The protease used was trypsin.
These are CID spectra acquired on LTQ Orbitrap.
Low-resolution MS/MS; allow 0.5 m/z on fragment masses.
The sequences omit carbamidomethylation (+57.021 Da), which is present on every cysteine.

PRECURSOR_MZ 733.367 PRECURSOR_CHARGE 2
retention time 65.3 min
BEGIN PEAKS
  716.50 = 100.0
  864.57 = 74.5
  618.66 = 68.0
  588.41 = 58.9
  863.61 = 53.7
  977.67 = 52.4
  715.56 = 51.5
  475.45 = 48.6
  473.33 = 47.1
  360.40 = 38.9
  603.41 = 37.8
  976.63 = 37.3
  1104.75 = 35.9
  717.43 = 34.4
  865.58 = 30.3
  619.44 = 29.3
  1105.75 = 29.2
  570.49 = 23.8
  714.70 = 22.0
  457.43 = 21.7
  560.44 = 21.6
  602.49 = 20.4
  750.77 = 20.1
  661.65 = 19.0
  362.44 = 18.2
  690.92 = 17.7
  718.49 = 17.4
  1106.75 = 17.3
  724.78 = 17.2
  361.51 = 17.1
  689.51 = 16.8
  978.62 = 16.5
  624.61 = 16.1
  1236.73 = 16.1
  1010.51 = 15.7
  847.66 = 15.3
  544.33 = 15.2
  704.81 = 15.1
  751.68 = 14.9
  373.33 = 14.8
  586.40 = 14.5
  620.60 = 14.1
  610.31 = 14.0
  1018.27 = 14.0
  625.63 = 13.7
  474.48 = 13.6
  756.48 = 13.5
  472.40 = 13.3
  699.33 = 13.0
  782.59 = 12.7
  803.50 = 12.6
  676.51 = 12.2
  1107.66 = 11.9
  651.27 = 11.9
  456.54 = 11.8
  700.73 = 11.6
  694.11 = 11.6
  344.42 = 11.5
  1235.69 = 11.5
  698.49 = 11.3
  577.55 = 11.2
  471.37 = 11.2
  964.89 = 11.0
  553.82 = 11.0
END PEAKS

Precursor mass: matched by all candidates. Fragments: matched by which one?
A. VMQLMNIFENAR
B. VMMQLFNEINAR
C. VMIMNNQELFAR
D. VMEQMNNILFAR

B, sequence VMMQLFNEINAR. Count the b and y ions that match: 11 for A, 14 for B, 4 for C and 8 for D.

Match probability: 0.99
Fragment matches: y3 at 360.40, b3 at 362.44, b4-H2O at 472.40, b4-NH3 or y4 at 473.33, b5-NH3 at 586.40, y5 at 602.49, b5 at 603.41, y10(2+) at 618.66, y6-H2O at 698.49, y6 at 716.50, y6+i at 717.43, precursor-H2O(2+) at 724.78, y7 at 863.61, b7 at 864.57, b7+i at 865.58, y8 at 976.63, y9 at 1104.75, y9+i at 1105.75, y10 at 1235.69